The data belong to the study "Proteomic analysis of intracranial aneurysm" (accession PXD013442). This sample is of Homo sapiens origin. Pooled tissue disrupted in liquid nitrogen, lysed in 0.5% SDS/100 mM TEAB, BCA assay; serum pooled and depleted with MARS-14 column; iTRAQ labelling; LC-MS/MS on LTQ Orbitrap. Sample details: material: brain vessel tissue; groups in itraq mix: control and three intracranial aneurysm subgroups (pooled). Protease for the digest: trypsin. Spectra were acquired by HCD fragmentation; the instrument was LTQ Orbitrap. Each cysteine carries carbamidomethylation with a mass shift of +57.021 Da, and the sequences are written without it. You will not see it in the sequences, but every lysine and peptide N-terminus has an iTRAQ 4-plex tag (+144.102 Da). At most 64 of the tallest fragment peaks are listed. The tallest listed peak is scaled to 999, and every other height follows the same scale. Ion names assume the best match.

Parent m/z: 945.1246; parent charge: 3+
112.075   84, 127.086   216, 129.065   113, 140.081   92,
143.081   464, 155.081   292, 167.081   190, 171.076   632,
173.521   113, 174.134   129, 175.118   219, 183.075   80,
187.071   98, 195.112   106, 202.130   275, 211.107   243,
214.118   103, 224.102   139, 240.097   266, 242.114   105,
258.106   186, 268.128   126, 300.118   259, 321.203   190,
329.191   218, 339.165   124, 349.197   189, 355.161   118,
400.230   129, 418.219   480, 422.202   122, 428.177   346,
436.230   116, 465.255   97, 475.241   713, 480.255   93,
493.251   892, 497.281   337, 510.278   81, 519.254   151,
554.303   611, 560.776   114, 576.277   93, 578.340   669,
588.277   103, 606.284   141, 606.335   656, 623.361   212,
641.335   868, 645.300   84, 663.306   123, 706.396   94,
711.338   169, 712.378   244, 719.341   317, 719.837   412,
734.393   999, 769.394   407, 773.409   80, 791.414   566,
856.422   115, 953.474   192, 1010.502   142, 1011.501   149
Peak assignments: [(175.118, "y1 +R"), (329.191, "y3 +GP"), (400.230, "y4 +A"), (497.281, "y5 +P"), (554.303, "y6 +G"), (641.335, "y7 +S"), (712.378, "y8 +A"), (769.394, "y9 +G"), (856.422, "y10 +S"), (953.474, "y11 +P"), (1010.502, "y12 +G"), (711.338, "y16²⁺"), (202.130, "b1 +G"), (349.197, "b2 +F"), (436.230, "b3 +S"), (493.251, "b4 +G"), (606.335, "b5 +L"), (734.393, "b6 +Q"), (791.414, "b7 +G"), (480.255, "y5-NH3"), (560.776, "y13-H2O²⁺"), (418.219, "b3-H2O"), (475.241, "b4-H2O"), (773.409, "b7-H2O"), (174.134, "a1"), (321.203, "a2"), (465.255, "a4"), (578.340, "a5"), (706.396, "a6"), (127.086, "int. GP-CO"), (129.065, "int. GA"), (143.081, "int. P(ox)G-CO"), (155.081, "int. GP"), (171.076, "int. P(ox)G"), (187.071, "int. GE"), (211.107, "int. PP(ox)"), (224.102, "int. GSP-H2O"), (240.097, "int. EQ-H2O"), (242.114, "int. GSP"), (258.106, "int. EQ"), (268.128, "int. GPP(ox)"), (355.161, "int. PP(ox)GS"), (1011.501, "y12 13C")]
Proposed peptide: GFSGLQGPP(ox)GPP(ox)GSPGEQGPSGASGPAGPR (0.25); GFSGLQGPP(ox)GPPGSP(ox)GEQGPSGASGPAGPR (0.20); GFSGLQGPPGPP(ox)GSP(ox)GEQGPSGASGPAGPR (0.15)
The fragments leave the site open.